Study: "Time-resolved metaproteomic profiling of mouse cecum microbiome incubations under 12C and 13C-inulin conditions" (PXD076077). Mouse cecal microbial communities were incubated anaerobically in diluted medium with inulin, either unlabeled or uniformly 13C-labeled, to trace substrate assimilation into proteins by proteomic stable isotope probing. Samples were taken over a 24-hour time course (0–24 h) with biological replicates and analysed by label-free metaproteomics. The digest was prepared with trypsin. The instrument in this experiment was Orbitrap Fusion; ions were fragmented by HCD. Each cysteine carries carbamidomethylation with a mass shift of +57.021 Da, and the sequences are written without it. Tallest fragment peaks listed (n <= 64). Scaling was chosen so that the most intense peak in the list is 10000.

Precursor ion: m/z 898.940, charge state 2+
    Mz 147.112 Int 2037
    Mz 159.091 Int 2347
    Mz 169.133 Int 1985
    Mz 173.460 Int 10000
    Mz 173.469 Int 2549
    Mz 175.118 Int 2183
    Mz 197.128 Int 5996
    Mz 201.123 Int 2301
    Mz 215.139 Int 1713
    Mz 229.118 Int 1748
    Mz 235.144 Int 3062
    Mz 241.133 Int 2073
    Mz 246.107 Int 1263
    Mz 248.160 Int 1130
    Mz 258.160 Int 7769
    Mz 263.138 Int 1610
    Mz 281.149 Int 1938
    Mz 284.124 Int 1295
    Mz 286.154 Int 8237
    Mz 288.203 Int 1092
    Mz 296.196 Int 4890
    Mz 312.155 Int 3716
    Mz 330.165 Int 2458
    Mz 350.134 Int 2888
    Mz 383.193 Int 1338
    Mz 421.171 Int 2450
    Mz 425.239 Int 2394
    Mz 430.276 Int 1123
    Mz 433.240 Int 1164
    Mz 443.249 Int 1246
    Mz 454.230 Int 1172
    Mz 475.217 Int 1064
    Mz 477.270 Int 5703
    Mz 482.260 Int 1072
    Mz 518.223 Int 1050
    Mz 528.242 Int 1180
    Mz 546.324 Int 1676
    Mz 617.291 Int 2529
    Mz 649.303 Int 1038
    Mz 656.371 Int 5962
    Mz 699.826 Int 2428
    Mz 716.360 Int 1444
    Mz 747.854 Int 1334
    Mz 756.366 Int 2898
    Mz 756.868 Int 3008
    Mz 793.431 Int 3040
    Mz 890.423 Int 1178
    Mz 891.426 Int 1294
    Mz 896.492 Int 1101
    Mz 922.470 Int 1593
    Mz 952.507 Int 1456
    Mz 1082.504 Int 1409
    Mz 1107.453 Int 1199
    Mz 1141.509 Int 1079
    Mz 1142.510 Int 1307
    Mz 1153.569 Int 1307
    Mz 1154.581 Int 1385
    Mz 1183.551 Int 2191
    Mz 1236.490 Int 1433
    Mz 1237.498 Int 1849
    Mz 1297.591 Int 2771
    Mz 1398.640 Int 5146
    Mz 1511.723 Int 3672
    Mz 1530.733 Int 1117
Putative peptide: WVITNTCEHPEAALR
Probability correct: 0.99
Mods: only the fixed ones; Elemental formula: C78H121N23O24S; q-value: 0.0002; Order taken from the database: W1-V2, P10-E11
Annotated peaks:
immonium W	159.09
y1	175.12
a2	258.16
b2	286.15
y2	288.20
y4	430.28
internal-PEAAL	482.26
y11(2+)	649.30
y6	656.37
y12(2+)	699.83
y13-NH3(2+)	747.85
y13(2+)	756.37
y13(2+) iso1	756.87
y7	793.43
parent-NH3(2+)	890.42
y8	922.47
y9	1082.50
b9	1141.51
b9 iso1	1142.51
y10	1183.55
y11	1297.59
y12	1398.64
y13	1511.72